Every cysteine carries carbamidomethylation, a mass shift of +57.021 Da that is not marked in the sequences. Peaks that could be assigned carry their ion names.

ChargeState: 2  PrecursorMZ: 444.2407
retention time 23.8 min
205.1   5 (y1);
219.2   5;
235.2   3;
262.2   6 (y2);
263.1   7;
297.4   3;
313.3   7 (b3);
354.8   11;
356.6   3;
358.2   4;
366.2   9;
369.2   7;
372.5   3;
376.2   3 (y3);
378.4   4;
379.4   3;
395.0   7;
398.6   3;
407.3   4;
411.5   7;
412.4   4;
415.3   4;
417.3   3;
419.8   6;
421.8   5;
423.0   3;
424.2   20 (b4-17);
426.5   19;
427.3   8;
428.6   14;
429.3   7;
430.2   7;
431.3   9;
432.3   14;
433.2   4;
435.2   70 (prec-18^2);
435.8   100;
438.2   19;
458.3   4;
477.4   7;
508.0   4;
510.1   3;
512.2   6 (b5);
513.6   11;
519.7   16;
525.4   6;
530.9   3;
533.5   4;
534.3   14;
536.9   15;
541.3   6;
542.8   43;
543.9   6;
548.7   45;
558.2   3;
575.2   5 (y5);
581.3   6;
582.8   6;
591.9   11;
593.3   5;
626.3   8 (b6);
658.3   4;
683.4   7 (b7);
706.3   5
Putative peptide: KLAQANGW
Assignment confidence: 0.50
Neutral mass: 886.467 Da

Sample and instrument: Sample from Homo sapiens. Conditions of this sample: method: Orbitrap Fusion Lumos, chymotrypsin digest, CID. For digestion, chymotrypsin was used. Fragmentation technique: CID. Fragment masses are of low resolution, good to about 0.5 m/z.